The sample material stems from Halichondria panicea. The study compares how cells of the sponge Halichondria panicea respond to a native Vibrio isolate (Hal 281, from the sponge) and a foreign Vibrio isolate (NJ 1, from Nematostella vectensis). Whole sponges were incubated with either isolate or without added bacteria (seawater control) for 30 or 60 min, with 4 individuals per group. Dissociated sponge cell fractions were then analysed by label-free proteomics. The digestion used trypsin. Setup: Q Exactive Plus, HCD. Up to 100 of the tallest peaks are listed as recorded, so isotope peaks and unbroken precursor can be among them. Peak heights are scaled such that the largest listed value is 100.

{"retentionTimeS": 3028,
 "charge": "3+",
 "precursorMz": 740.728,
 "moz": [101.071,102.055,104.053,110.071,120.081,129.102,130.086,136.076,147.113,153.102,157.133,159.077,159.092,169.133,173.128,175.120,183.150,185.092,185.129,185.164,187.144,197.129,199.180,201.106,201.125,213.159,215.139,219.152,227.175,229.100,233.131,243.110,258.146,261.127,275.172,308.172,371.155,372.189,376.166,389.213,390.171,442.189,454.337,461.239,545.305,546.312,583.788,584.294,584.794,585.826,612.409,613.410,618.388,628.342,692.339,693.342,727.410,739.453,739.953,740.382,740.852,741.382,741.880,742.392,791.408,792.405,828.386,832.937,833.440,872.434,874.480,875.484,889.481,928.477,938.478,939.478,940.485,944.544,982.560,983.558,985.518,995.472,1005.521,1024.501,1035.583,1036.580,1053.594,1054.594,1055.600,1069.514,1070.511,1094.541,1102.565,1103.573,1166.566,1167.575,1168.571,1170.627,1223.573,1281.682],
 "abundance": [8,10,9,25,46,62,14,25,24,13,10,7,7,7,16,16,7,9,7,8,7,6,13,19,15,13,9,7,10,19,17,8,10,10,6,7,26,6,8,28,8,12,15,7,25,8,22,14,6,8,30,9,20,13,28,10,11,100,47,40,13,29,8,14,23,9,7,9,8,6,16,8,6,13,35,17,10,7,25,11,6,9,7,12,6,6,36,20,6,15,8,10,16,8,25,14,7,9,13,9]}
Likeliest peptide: KVIISAPSADAPMFVM[Oxidation]GVNQK at M+1
Reliability: secure, 99%
Also possible: none
Chemical formula: C98H163N25O29S2
Theoretical neutral mass: 2218.1490 Da
Share of listed intensity explained: 51%
Protein: Glyceraldehyde-3-phosphate dehydrogenase (A0A6C0SMU3)
Location: 179-199
Peaks accounted for:
m/z 147.11: y1
m/z 275.17: y2
m/z 389.21: y3
m/z 545.31: y5
m/z 692.34: y6
m/z 791.41: y7
m/z 938.48: y8
m/z 1069.51: y9
m/z 1166.57: y10
m/z 583.79: y10^2
m/z 454.34: b4
m/z 612.41: b6
m/z 982.56: b10
m/z 1053.59: b11
m/z 1281.68: b13
m/z 129.10: y1-H2O
m/z 130.09: y1-NH3
m/z 258.15: y2-NH3
m/z 372.19: y3-NH3
m/z 628.34: y6-CH4SO
m/z 727.41: y7-CH4SO
m/z 874.48: y8-CH4SO
m/z 1005.52: y9-CH4SO
m/z 1102.57: y10-CH4SO
m/z 1035.58: b11-H2O
m/z 371.16: int. PSAD
m/z 376.17: int. PMF
m/z 101.07: immonium Q
m/z 104.05: immonium M
m/z 120.08: immonium F
m/z 546.31: y5+i
m/z 584.29: y10^2+i
m/z 584.79: y10^2+2i
m/z 613.41: b6+i
m/z 693.34: y6+i
m/z 792.41: y7+i
m/z 875.48: y8-CH4SO+i
m/z 939.48: y8+i
m/z 940.49: y8+2i
m/z 983.56: b10+i
m/z 1036.58: b11-H2O+i
m/z 1054.59: b11+i
m/z 1055.60: b11+2i
m/z 1070.51: y9+i
m/z 1103.57: y10-CH4SO+i
m/z 1167.58: y10+i
m/z 1168.57: y10+2i